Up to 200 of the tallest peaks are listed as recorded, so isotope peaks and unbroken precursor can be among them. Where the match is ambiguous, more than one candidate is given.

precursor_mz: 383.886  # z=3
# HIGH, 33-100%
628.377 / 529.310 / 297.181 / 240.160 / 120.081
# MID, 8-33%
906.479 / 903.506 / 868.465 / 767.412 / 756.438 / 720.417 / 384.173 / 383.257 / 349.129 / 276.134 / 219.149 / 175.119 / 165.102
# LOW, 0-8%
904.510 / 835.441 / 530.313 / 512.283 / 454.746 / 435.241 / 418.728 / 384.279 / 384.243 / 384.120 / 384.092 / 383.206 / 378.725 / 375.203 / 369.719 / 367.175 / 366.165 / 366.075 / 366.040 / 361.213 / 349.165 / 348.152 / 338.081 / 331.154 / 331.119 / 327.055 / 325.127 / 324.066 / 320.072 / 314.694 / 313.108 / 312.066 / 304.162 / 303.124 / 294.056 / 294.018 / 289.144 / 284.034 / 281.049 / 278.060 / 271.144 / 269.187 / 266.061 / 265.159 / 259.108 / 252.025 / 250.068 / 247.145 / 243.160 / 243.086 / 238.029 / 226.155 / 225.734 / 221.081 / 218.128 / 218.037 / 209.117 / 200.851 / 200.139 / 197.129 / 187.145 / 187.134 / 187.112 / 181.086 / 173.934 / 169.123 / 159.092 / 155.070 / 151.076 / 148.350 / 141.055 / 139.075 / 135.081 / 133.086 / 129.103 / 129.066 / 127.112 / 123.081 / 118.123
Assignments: 175.119 [y(1)], 304.162 [y(2)], 529.310 [y(4)], 265.159 [y(4)^2+], 628.377 [y(5)], 314.694 [y(5)^2+], 756.438 [y(6)], 378.725 [y(6)^2+], 903.506 [y(7)], 247.145 [b(2)], 512.283 [y(4)-NH3], 369.719 [y(6)-H2O^2+], 219.149 [a(2)], 197.129 [VP internal], 226.155 [PK internal], 276.134 [FQ internal], 375.203 [VFQ internal], 120.081 [F immonium], 530.313 [y(4) isotope], 904.510 [y(7) isotope]
Likeliest peptide: FVFQVPKER
Confidence: confident, 99%
Alternatives: none in contention
PTMs: none | Elemental formula: C55H84N14O13 | Monoisotopic mass: 1148.6342 Da | Residues the ladder does not order: F1-V2, P6-K7

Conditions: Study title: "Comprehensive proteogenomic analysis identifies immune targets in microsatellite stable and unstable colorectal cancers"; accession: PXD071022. Organism: Homo sapiens. Conditions of this sample: material: primary tumor tissue (colon); clinical group: colorectal adenocarcinoma; extract: HLA class I peptides (W6/32 immunoprecipitation). The peptides under study were measured in the absence of a protease digestion step. Tandem mass spectra were obtained on Orbitrap Ascend.